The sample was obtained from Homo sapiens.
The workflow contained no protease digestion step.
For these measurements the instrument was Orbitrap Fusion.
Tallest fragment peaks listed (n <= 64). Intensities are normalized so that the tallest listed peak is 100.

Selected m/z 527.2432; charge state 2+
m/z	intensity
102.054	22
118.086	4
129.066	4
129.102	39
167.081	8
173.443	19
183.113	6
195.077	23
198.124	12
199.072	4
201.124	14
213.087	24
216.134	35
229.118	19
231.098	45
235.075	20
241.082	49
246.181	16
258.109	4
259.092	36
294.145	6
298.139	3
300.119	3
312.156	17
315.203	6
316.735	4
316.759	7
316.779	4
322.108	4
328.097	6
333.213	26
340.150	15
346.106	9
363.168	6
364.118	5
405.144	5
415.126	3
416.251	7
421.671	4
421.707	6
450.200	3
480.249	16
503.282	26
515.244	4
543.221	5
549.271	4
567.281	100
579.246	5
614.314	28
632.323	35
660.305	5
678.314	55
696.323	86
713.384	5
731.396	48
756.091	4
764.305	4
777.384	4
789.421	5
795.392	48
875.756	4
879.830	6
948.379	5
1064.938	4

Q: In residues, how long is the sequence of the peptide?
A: Residue count: 9.

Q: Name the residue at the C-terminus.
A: Valine (V).

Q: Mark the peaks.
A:
- y1, 118.086
- y2, 246.181
- y3, 333.213
- y4, 480.249
- y5, 567.281
- y6, 696.323
- y7, 795.392
- b2, 259.092
- y3-H2O, 315.203
- y4-CH4SO, 416.251
- y5-CH4SO, 503.282
- y5-H2O, 549.271
- y6-CH4SO, 632.323
- y6-H2O, 678.314
- y7-CH4SO, 731.396
- y7-H2O, 777.384
- b2-H2O, 241.082
- b3-H2O, 340.150
- a1, 102.054
- a2, 231.098
- int(SK-H2O), 198.124
- int(EV-CO), 201.124
- int(SK), 216.134
- int(EV), 229.118
- int(SM(ox)), 235.075
- int(SM(ox)S), 322.108
- int(ESM(ox)-H2O), 346.106
- int(M(ox)SK), 363.168
- int(ESM(ox)), 364.118
- int(SM(ox)SK), 450.200

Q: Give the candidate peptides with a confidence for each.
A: EEVESM(ox)SKV
Estimated confidence: 0.99
Other candidates: nothing close

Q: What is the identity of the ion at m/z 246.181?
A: At m/z 246.181: y2, corresponding to the last 2 residues (KV), charge 1+.